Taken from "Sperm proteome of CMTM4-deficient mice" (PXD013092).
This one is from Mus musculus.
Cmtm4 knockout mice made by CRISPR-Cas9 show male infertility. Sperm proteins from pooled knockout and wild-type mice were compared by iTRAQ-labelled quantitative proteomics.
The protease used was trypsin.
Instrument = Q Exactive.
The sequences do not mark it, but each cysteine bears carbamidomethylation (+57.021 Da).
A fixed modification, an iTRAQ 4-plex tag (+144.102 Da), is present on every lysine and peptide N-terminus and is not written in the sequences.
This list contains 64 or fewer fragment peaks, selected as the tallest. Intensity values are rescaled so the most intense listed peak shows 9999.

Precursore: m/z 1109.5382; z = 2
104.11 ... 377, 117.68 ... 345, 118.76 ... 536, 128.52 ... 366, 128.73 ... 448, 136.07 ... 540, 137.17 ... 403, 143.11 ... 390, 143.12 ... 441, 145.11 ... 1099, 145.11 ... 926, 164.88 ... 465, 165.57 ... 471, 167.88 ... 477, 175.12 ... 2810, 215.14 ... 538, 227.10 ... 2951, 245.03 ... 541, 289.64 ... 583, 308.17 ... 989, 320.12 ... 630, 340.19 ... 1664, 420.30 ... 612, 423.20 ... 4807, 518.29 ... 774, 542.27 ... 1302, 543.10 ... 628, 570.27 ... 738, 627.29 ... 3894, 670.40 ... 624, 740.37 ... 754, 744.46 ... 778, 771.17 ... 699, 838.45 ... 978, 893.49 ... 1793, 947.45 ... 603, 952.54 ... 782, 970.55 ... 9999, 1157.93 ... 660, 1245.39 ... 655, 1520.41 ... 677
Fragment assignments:
m/z 970.55: y8
m/z 423.20: b2
m/z 627.29: b4
m/z 227.10: int PE
m/z 175.12: y1
m/z 340.19: int PEI
m/z 542.27: a3
m/z 308.17: b1
m/z 952.54: y8-H2O
m/z 744.46: y6
m/z 518.29: y4
m/z 740.37: b5
m/z 570.27: b3
m/z 947.45: y16-NH3++
m/z 136.07: Imm-Y
m/z 215.14: int IT
Sequence: YDFGIYDDDPEIITLER (99%)
Modifications: only the fixed ones; Chemical formula: C98[13C]3H148N21[15N]O34; Error: +0.9 ppm; Share of listed intensity explained: 68%; Cleavages seen: 9 of 16; From protein: DnaJ homolog subfamily C member 10 (Dnajc10, Q9DC23); Protein positions: 120-136; Stretches of unproven order: Y6-D9, P10-E11, T14-E16